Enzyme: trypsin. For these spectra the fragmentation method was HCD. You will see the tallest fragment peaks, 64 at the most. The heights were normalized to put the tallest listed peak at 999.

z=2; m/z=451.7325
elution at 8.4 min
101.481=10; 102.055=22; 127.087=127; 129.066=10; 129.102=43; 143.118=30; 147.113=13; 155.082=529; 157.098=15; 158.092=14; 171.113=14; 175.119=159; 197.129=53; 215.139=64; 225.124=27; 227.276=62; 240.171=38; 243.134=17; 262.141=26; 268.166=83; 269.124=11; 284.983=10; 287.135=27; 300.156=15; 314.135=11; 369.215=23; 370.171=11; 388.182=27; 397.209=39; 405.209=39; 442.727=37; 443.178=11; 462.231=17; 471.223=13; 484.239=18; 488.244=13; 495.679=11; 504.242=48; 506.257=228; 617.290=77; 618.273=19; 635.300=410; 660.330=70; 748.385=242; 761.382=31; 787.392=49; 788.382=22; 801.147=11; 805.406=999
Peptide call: PGIETTER (very high, 99%)
Calculated mass: 901.4505 Da; Explained intensity: 87%; Bond coverage: 6 of 7; Observed mass: 901.450 Da; Order taken from the database: T6-E7
Interpreted peaks:
immonium E: 102.055
a2+: 127.087
int. GI-CO: 143.118
b2+: 155.082
y1-NH3+: 158.092
int. GI: 171.113
y1+: 175.119
int. IE-CO: 215.139
int. IE-H2O: 225.124
a3+: 240.171
int. IE: 243.134
b3+: 268.166
y2-NH3+: 287.135
int. GIE: 300.156
a4+: 369.215
y3-NH3+: 388.182
b4+: 397.209
y3+: 405.209
precursor-H2O++: 442.727
y4-H2O+: 488.244
y4+: 506.257
y5-H2O+: 617.290
y5-NH3+: 618.273
y5+: 635.300
y6+: 748.385
y7-H2O+: 787.392
y7-NH3+: 788.382
y7+: 805.406